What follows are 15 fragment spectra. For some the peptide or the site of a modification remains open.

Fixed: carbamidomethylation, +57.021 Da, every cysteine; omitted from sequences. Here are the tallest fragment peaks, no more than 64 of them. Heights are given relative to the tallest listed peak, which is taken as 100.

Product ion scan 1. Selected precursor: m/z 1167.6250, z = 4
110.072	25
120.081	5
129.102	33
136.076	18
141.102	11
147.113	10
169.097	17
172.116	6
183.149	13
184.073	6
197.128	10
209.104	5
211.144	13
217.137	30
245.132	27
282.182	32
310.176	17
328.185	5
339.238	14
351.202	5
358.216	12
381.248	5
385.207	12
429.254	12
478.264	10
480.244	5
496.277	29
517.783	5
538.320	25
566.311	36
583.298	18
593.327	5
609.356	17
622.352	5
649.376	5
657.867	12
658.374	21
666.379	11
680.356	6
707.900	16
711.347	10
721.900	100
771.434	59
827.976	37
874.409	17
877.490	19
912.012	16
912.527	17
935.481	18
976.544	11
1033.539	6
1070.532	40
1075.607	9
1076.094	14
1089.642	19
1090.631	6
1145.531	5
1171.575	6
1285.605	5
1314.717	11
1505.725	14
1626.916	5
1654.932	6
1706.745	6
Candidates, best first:
#1 MILAHPDRVPLAQVLPALVDLLPLKEDYEENTPVYQCIYK via the M+3 peak, 0.75
#2 MILAHPDRVPLAQVLPALVDLLPLKEDYEEN[Deamidated]TPVYQCIYK via the M+2 peak, 0.25
Deamidation and a 13C precursor both add about 1 Da.
Source protein: Karyopherin Kap123 (NCU05650, Q7S610); Position in protein: 988-1027; Observed mass: 4666.471 Da (M+3 peak)
What each peak is for the leading candidate: y1 (147.113) | y2 (310.176) | y4 (583.298) | y5 (711.347) | y6 (874.409) | y8 (1070.532) | y9 (1171.575) | y10 (1285.605) | y13 (1706.745) | b2 (245.132) | b3 (358.216) | b4 (429.254) | b5 (566.311) | b11^2 (622.352) | b12 (1314.717) | b12^2 (657.867) | b13^2 (721.900) | b14^2 (771.434) | b15 (1654.932) | b15^2 (827.976) | b17^2 (912.012) | b20^2 (1075.607) | y1-H2O (129.102) | a2 (217.137) | a5 (538.320) | int PA-CO (141.102) | int PA (169.097) | int PL-CO (183.149) | int VP (197.128) | int AH (209.104) | int PL (211.144) | int PLA (282.182) | int LVD (328.185) | int PLK (339.238) | int VPLA (381.248) | int PALVD (496.277) | int PALVDL (609.356) | imm H (110.072) | imm Y (136.076) | b12^2 13C (658.374)

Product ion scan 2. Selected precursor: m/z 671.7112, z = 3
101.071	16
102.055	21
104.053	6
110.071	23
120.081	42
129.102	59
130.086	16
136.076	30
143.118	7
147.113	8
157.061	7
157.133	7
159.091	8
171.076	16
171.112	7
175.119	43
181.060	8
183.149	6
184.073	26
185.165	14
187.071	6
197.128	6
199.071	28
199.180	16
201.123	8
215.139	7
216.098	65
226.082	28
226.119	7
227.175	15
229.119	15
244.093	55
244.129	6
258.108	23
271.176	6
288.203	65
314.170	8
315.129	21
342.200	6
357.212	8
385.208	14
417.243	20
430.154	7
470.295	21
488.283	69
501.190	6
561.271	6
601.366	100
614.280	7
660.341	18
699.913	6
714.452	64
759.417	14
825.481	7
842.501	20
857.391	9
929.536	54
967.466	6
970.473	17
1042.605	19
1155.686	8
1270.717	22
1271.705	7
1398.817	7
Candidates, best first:
#1 NEADAIKDLLSQIIAELR via the M+1 peak, 0.99
Molecular formula: C87H150N24O30; Intensity explained: 69%; Source protein: General transcription and DNA repair factor IIH subunit tcf-29 (tcf-29, Q9P5N7); Position in protein: 92-109; Observed mass: 2012.112 Da (M+1 peak)
What each peak is: y1 (175.119) | y2 (288.203) | y3 (417.243) | y4 (488.283) | y5 (601.366) | y6 (714.452) | y7 (842.501) | y8 (929.536) | y9 (1042.605) | y10 (1155.686) | y11 (1270.717) | y12 (1398.817) | y12^2 (699.913) | b2 (244.093) | b3 (315.129) | b4 (430.154) | b5 (501.190) | b6 (614.280) | b8 (857.391) | b9 (970.473) | y2-NH3 (271.176) | y7-NH3 (825.481) | b2-H2O (226.082) | a2 (216.098) | int AD (187.071) | int LL-CO (199.180) | int LS (201.123) | int LL (227.175) | int DL (229.119) | int KD (244.129) | int ADA (258.108) | int IAE (314.170) | int DLL (342.200) | int IKD (357.212) | int IKDL (470.295) | imm Q (101.071) | imm E (102.055)

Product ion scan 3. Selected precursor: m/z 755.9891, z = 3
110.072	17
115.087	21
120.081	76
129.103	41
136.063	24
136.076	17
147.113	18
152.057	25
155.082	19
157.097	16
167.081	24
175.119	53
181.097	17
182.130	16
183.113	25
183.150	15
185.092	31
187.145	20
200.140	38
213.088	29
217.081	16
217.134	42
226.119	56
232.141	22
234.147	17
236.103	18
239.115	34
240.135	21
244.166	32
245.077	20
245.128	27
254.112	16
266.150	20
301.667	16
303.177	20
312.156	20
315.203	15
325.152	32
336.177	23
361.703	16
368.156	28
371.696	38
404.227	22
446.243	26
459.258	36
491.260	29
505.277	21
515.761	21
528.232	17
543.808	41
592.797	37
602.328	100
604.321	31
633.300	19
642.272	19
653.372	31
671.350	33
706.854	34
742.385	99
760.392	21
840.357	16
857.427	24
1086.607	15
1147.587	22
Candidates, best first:
#1 ETVDTNPFPSS[Phospho]AVAS[Phospho]PTTAGR via the M+1 peak, 0.35
#2 ETVDTNPFPS[Phospho]SAVAS[Phospho]PTTAGR via the M+1 peak, 0.25
#3 ET[Phospho]VDTNPFPSSAVAS[Phospho]PTTAGR via the M+1 peak, 0.15
#4 ETVDT[Phospho]NPFPSSAVAS[Phospho]PTTAGR via the M+1 peak, 0.15
Localization is not certain.
Source protein: GYF domain-containing protein (NCU09657, Q7S266); Position in protein: 251-271; Observed mass: 2264.945 Da (M+1 peak)
What each peak is for the leading candidate: y1 (175.119) | y2 (232.141) | y3 (303.177) | y4 (404.227) | y5 (505.277) | y6 (602.328) | y6^2 (301.667) | y8 (840.357) | y7-H3PO4 (671.350) | y7-H3PO4^2 (336.177) | y8-H3PO4 (742.385) | y8-H3PO4^2 (371.696) | b2-H2O (213.088) | b3-H2O (312.156) | b5-H2O (528.232) | b6-H2O (642.272) | imm F (120.081)

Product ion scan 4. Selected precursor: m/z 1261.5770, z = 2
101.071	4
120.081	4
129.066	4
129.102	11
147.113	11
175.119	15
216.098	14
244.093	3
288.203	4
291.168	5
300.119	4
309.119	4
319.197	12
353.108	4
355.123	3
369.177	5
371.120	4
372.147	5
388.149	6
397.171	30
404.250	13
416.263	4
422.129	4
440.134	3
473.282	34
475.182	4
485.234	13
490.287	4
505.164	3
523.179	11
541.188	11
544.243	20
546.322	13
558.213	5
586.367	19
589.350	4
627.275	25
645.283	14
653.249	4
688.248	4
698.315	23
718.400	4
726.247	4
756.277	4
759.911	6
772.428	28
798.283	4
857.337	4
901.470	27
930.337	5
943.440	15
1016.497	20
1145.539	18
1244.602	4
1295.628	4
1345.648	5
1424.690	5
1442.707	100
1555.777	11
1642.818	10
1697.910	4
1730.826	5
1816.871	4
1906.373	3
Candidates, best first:
#1 TNGDSTESSSLPSLEDEGEIGQLR via the M+1 peak, 0.99
Molecular formula: C101H165N29O46; Intensity explained: 51%; Source protein: RNA polymerase II degradation factor 1 (NCU07282, Q7S985); Position in protein: 35-58; Observed mass: 2521.139 Da (M+1 peak)
What each peak is: y1 (175.119) | y2 (288.203) | y3 (416.263) | y4 (473.282) | y5 (586.367) | y7 (772.428) | y8 (901.470) | y9 (1016.497) | y10 (1145.539) | y12 (1345.648) | y13 (1442.707) | y14 (1555.777) | y15 (1642.818) | y17 (1816.871) | b2 (216.098) | b4 (388.149) | b5 (475.182) | y13-H2O (1424.690) | b4-NH3 (371.120) | b6-H2O (558.213) | b7-NH3 (688.248) | imm Q (101.071)

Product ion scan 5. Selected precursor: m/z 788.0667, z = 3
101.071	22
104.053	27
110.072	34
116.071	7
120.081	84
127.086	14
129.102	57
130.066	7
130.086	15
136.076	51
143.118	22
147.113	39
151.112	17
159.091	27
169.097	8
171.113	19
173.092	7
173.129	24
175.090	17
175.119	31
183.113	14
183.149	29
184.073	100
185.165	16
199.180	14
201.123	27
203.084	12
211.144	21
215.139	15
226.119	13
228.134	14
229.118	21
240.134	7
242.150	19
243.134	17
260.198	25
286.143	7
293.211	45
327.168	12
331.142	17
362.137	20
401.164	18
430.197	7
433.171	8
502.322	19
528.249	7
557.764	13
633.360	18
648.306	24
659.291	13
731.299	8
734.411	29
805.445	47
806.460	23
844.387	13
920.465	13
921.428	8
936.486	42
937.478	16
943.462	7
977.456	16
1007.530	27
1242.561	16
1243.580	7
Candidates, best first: no peptide assigned
Observed mass: 2361.178 Da

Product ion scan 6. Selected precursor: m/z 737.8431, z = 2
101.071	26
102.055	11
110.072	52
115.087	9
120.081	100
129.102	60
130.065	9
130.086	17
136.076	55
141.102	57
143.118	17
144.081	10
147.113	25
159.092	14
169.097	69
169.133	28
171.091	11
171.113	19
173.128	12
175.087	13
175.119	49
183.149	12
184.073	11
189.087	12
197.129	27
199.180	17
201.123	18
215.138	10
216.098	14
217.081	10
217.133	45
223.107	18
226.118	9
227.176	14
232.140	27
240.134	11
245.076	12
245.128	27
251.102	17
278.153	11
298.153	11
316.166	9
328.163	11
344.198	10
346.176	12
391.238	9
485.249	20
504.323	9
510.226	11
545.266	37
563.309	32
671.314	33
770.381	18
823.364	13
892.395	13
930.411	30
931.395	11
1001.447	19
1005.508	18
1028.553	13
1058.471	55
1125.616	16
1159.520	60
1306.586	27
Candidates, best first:
#1 APFTGACVGEYFR, 0.99
Molecular formula: C67H95N17O19S; Intensity explained: 51%; Source protein: ATP synthase subunit alpha, mitochondrial (atp-1, P37211); Position in protein: 287-299; Observed mass: 1473.672 Da
What each peak is: y1 (175.119) | y3 (485.249) | y5 (671.314) | y6 (770.381) | y7 (930.411) | y8 (1001.447) | y9 (1058.471) | y10 (1159.520) | y11 (1306.586) | b2 (169.097) | b3 (316.166) | b6 (545.266) | b3-H2O (298.153) | a2 (141.102) | int PF-CO (217.133) | int PF (245.128) | int PFT-H2O (328.163) | int PFT (346.176) | imm E (102.055) | imm F (120.081) | imm Y (136.076)

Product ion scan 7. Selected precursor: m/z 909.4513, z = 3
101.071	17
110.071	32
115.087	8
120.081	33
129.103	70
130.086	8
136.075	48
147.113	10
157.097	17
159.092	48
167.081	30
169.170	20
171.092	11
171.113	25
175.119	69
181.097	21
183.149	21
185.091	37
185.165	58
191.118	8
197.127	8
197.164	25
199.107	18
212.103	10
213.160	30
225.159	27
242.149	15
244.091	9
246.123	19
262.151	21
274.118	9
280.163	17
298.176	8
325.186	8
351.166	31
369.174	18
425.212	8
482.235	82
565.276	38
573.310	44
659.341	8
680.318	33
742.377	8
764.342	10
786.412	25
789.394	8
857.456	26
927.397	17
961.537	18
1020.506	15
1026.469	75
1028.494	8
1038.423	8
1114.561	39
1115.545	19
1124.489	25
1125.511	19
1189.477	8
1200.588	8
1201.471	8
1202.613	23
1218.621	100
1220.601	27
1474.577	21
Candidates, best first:
#1 KFQCEAYVPSPSIPTYANVGNLNR via the M+1 peak, 0.90
Molecular formula: C121H185N33O37S; Intensity explained: 34%; Source protein: ABC transporter CDR4 (NCU05591, Q7S6X2); Position in protein: 758-781; Observed mass: 2725.332 Da (M+1 peak)
What each peak is: y1 (175.119) | y5 (573.310) | y7 (786.412) | y8 (857.456) | y9 (1020.506) | y11 (1218.621) | b6 (764.342) | b7 (927.397) | b8 (1026.469) | b4-NH3^2 (274.118) | int PSI-H2O (280.163) | int PSI (298.176) | int PSPS (369.174) | int PSIPTY (659.341) | imm Q (101.071) | imm F (120.081) | imm Y (136.075)

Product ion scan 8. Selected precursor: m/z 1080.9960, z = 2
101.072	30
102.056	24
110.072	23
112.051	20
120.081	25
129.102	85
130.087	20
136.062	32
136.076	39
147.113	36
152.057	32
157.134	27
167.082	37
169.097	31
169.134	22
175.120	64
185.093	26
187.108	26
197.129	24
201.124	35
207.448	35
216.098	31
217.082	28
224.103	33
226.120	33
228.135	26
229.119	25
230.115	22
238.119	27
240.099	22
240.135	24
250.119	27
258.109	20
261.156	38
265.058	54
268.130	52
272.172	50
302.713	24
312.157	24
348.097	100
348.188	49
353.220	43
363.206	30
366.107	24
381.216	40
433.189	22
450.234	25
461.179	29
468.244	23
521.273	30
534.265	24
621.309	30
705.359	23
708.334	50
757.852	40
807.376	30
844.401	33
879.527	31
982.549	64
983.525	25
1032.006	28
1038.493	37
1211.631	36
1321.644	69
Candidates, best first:
#1 S[Phospho]PTLSATTPSVSGSVSSWSNK via the M+1 peak, 0.95
Molecular formula: C88H143N24O37P; Intensity explained: 36%; Source protein: Calponin-homology (CH) domain-containing protein (NCU00277, Q7RZT7); Position in protein: 216-236; Observed mass: 2159.977 Da (M+1 peak)
What each peak is: y1 (147.113) | y2 (261.156) | y3 (348.188) | y4 (534.265) | y5 (621.309) | y6 (708.334) | y10 (1038.493) | y13 (1321.644) | b2 (265.058) | b3 (366.107) | y1-H2O (129.102) | y1-NH3 (130.087) | b2-H3PO4 (167.082) | b3-H3PO4 (268.130) | b3-H2O (348.097) | b4-H3PO4 (381.216) | b4-H2O (461.179) | b5-H3PO4 (468.244)

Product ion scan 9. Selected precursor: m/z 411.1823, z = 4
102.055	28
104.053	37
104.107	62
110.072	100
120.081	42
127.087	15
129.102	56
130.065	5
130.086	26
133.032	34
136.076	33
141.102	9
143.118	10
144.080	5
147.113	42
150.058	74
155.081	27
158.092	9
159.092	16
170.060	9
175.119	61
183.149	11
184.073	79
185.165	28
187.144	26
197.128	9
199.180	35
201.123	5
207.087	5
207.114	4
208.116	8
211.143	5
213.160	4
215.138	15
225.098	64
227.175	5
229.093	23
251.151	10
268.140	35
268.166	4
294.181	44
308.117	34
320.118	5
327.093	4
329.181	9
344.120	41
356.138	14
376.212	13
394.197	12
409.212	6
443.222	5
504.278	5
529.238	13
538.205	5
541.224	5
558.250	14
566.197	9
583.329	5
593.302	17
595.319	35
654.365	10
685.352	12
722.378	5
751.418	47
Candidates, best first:
#1 HSMEN[Deamidated]GYHLYDFK, 0.75
#2 HSMENGYHLYDFK via the M+1 peak, 0.15
Deamidation and a 13C precursor both add about 1 Da.
Source protein: Eukaryotic translation initiation factor 3 subunit B (prt-1, Q7S464); Position in protein: 604-616; Observed mass: 1640.700 Da
What each peak is for the leading candidate: y1 (147.113) | y2 (294.181) | y3 (409.212) | y5 (685.352) | b2 (225.098) | b3 (356.138) | y1-H2O (129.102) | y1-NH3 (130.086) | b2-H2O (207.087) | int HLYD (529.238) | imm E (102.055) | imm M (104.053) | imm H (110.072) | imm F (120.081) | imm Y (136.076)

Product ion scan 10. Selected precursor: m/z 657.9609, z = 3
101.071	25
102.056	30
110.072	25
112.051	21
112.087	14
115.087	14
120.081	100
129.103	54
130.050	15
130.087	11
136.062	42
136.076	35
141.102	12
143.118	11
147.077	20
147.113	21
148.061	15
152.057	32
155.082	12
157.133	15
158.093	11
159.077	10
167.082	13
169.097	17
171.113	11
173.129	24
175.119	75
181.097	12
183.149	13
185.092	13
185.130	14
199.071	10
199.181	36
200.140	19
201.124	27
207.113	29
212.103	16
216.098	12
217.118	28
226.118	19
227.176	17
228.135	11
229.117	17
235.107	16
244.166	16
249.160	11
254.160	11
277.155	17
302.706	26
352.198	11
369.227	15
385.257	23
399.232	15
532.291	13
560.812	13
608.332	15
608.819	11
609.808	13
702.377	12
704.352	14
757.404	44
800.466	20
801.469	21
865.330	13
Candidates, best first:
#1 SAS[Phospho]PTNVDNTFPQYPPR via the M+1 peak, 0.40
#2 SASPTNVDNT[Phospho]FPQYPPR via the M+1 peak, 0.20
#3 SASPT[Phospho]NVDNTFPQYPPR via the M+1 peak, 0.10
Localization is not certain.
Observed mass: 1970.861 Da (M+1 peak)
What each peak is for the leading candidate: y1 (175.119) | y3 (369.227) | y4 (532.291) | y6 (757.404) | b2 (159.077) | y1-NH3 (158.093) | y3-NH3 (352.198) | imm Q (101.071) | imm R-NH3 (112.087) | imm F (120.081) | imm Y (136.076)

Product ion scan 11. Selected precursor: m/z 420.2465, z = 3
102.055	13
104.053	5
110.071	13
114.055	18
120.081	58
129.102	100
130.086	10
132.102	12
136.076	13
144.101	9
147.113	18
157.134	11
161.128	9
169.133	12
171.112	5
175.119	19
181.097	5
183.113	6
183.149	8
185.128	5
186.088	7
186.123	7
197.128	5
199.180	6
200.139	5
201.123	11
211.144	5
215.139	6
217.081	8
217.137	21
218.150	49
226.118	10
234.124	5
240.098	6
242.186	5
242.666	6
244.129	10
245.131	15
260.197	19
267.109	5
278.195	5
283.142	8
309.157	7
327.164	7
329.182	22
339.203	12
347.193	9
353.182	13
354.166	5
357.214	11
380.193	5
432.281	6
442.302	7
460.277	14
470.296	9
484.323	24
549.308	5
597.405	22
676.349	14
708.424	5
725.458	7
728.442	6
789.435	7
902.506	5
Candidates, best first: none found
Observed mass: 1257.718 Da

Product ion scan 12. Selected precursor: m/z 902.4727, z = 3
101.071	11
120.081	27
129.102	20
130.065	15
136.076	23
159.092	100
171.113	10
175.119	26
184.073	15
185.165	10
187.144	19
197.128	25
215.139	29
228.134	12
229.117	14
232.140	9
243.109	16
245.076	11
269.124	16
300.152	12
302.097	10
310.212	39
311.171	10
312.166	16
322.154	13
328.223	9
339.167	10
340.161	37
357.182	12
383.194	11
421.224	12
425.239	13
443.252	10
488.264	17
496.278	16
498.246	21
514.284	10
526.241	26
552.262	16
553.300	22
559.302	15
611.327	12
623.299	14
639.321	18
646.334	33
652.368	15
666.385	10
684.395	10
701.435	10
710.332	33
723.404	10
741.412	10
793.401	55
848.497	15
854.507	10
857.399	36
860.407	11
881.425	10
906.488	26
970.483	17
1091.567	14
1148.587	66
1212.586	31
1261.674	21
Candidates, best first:
#1 ITIVEAGVAPGGGAWLGGQLFSAMVM[Oxidation]R via the M+1 peak, 0.98
Molecular formula: C121H194N32O34S2; Intensity explained: 68%; Source protein: Thiamine thiazole synthase (NCU06110, Q1K6I4); Position in protein: 107-133; Observed mass: 2704.396 Da (M+1 peak)
What each peak is: y1 (175.119) | y2 (322.154) | y3 (421.224) | y4 (552.262) | y5 (623.299) | y6 (710.332) | y7 (857.399) | y8 (970.483) | y11 (1212.586) | b2 (215.139) | b3 (328.223) | b7 (684.395) | b9 (854.507) | y4-CH4SO (488.264) | y5-CH4SO (559.302) | y6-CH4SO (646.334) | y7-CH4SO (793.401) | y8-CH4SO (906.488) | y10-CH4SO (1091.567) | y11-CH4SO (1148.587) | y12-CH4SO (1261.674) | b2-H2O (197.128) | b3-H2O (310.212) | b7-H2O (666.385) | a2 (187.144) | int AGV (228.134) | int GGQ (243.109) | int PGGG (269.124) | int PGGGA (340.161) | int TIVE (443.252) | int PGGGAW (526.241) | imm Q (101.071) | imm F (120.081) | imm W (159.092)

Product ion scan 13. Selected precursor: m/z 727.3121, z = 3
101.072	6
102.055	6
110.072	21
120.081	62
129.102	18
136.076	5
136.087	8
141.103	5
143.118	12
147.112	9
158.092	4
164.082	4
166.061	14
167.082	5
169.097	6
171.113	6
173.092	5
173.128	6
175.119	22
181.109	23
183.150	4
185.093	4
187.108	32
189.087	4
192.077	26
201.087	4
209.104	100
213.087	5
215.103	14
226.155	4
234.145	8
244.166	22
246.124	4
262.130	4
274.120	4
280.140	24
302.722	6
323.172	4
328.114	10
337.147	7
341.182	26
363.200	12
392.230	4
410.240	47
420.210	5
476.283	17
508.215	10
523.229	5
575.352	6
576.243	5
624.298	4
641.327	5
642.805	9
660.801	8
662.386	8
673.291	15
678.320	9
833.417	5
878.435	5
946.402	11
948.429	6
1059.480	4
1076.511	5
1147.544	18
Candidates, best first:
#1 QAGATDEGESY[Phospho]REIMERR via the M+2 peak, 0.10
#2 Q[Deamidated]AGATDEGES[Phospho]YREIMERR via the M+1 peak, 0.05
#3 QAGAT[Phospho]DEGESYREIMERR via the M+2 peak, 0.05
#4 EQKGNGESVYQPADHDT[Phospho]PK, 0.05
Observed mass: 2178.914 Da (M+2 peak)
What each peak is for the leading candidate: y1 (175.119) | y6 (833.417) | b7 (673.291) | y1-NH3 (158.092) | a1 (101.072) | imm E (102.055) | imm Y (136.076)

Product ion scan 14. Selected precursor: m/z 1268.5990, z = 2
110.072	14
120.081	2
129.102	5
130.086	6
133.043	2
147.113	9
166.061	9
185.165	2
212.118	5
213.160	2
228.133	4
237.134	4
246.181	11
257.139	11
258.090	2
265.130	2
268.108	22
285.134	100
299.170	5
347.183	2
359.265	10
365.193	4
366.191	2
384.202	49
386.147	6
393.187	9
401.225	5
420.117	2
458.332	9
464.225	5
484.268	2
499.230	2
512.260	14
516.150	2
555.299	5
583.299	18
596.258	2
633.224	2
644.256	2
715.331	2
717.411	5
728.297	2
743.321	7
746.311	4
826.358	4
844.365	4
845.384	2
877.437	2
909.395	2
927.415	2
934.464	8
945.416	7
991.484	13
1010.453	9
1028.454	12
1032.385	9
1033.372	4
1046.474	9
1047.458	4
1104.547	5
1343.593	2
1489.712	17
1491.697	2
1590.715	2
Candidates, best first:
#1 FHVQACTTTPCQLGGCGSDVIVK via the M+1 peak, 0.99
Molecular formula: C106H171N31O35S3; Intensity explained: 77%; Source protein: NADH-ubiquinone oxidoreductase 24 kDa subunit, mitochondrial (nuo-24, P40915); Position in protein: 138-160; Observed mass: 2535.183 Da (M+1 peak)
What each peak is: y1 (147.113) | y2 (246.181) | y3 (359.265) | y4 (458.332) | y7 (717.411) | y8 (877.437) | y9 (934.464) | y10 (991.484) | y14 (1489.712) | b2 (285.134) | b3 (384.202) | b4 (512.260) | b5 (583.299) | b6 (743.321) | b7 (844.365) | b8 (945.416) | b9 (1046.474) | y1-H2O (129.102) | y1-NH3 (130.086) | b3-H2O (366.191) | b7-H2O (826.358) | b8-H2O (927.415) | b9-H2O (1028.454) | a2 (257.139) | a4 (484.268) | a5 (555.299) | a6 (715.331) | int VI-CO (185.165) | int VI (213.160) | int VQ (228.133) | int HV (237.134) | int PC (258.090) | int VQA (299.170) | int HVQ (365.193) | int PCQ (386.147) | int CGSD (420.117) | int PCQL (499.230) | imm H (110.072) | imm F (120.081) | imm C(cam) (133.043)

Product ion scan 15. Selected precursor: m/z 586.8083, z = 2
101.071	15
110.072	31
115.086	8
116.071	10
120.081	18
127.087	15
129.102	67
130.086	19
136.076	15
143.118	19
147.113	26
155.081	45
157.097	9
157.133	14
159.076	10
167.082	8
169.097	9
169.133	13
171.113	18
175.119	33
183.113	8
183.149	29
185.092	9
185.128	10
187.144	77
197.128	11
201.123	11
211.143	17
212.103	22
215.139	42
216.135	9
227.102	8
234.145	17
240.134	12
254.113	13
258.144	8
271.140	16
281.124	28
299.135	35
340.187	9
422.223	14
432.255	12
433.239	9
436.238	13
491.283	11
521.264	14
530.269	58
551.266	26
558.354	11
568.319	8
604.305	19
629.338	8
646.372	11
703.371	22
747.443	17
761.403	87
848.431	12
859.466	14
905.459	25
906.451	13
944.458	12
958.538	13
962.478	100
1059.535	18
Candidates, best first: no peptide assigned
Observed mass: 1171.602 Da

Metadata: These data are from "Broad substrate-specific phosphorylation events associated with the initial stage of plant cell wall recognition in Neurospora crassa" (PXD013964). Organism: Neurospora crassa. The protein sample was treated with trypsin for digestion. Data were collected on Q Exactive.